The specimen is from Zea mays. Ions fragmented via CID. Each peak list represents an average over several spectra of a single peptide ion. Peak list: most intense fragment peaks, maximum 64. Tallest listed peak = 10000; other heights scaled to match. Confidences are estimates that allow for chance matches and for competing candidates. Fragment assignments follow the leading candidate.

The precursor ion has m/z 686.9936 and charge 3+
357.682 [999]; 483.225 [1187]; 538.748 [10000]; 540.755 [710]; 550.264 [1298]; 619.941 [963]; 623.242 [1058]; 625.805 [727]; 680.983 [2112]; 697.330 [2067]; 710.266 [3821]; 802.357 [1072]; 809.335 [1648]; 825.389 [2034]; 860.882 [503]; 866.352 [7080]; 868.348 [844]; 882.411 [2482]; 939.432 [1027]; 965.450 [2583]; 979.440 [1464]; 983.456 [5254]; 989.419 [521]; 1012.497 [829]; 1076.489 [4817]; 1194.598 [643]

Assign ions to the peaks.
b10-H2O++ 483.225 | y10++ 538.748 | b11++ 540.755 | b6 550.264 | y5 623.242 | b13++ 625.805 | parent-H2O+++ 680.983 | b7 697.330 | y6 710.266 | y8-CH4SO 802.357 | y7 809.335 | b8 825.389 | y17-NH3++ 860.882 | y8 866.352 | b9 882.411 | b10-H2O 965.450 | y9 979.440 | b10 983.456 | y10-CH4SO 1012.497 | y10 1076.489

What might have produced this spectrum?
ALHGGNFQGTPIGVSM[Oxidation]DN[Deamidated]AR
Reliability: 0.99

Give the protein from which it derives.
Phenylalanine/tyrosine ammonia-lyase (PAL1, Q8VXG7), residues 381 to 400.

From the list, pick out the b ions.
b6, b7, b8, b9, b10, b11 and b13.